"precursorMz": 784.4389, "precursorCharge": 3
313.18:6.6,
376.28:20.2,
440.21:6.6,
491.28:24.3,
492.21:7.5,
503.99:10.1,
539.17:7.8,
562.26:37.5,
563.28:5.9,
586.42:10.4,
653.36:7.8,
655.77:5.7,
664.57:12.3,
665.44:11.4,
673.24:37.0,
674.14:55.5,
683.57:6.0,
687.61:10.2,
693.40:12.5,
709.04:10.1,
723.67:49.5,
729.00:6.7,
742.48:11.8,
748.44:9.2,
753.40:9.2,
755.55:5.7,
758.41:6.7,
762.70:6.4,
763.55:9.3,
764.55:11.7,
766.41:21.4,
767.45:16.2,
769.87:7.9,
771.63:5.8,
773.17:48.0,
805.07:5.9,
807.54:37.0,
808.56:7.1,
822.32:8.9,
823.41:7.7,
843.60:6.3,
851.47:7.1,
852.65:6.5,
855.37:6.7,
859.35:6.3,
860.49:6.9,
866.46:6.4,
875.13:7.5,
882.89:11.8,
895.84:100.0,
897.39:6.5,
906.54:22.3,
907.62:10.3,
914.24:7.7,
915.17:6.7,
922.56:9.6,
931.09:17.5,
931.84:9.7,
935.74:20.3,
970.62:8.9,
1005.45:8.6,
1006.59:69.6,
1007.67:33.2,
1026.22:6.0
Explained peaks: 376.28 y1 +K(+229.16), 491.28 y2 +D, 562.26 y3 +A, 693.40 y4 +M, 807.54 y5 +N, 906.54 y6 +V, 1005.45 y7 +V, 673.24 y10^2+ +PGW, 709.04 y11^2+ +A, 1006.59 b7, 674.14 b10^2+ +PGW, 723.67 b11^2+ +V, 773.17 b12^2+ +V, 895.84 b14^2+ +NM, 931.09 b15^2+ +A, 748.44 b4-NH3, 492.21 y2 isotope, 563.28 y3 isotope, 808.56 y5 isotope, 907.62 y6 isotope, 1007.67 b7 isotope
Proposed peptide: (+229.16)-QIFFGLAPGWVVNMADK(+229.16) (prob. 0.99)
Mods: a TMT 6/10/11-plex tag on the N-terminus and a TMT 6/10/11-plex tag on K17
Protein: Large ribosomal subunit protein uL15m (MRPL15, Q9P015)
Order not fixed by the main ion series: Q1-L6, P8-W10

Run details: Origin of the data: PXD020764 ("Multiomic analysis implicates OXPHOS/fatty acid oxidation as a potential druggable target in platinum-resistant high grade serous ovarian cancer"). Species of origin: Homo sapiens. Cell lysates digested, acetyl-lysine peptides enriched with an antibody, TMT-10plex labelled with a pooled bridge channel, analysed by LC-MS/MS on an Orbitrap Fusion. Conditions of this sample: material: cells; health: high grade serous ovarian cancer; extract: acetyl-lysine peptide enrichment (acetylome); multiplexed conditions: cell line pairs (platinum-sensitive and resistant), carboplatin 8 h, 24 h or vehicle, plus bridge channel. Enzyme used for proteolysis: trypsin. The fragmentation method was CID, and the measurements were made on Orbitrap Fusion. Low-resolution MS/MS; allow 0.5 m/z on fragment masses.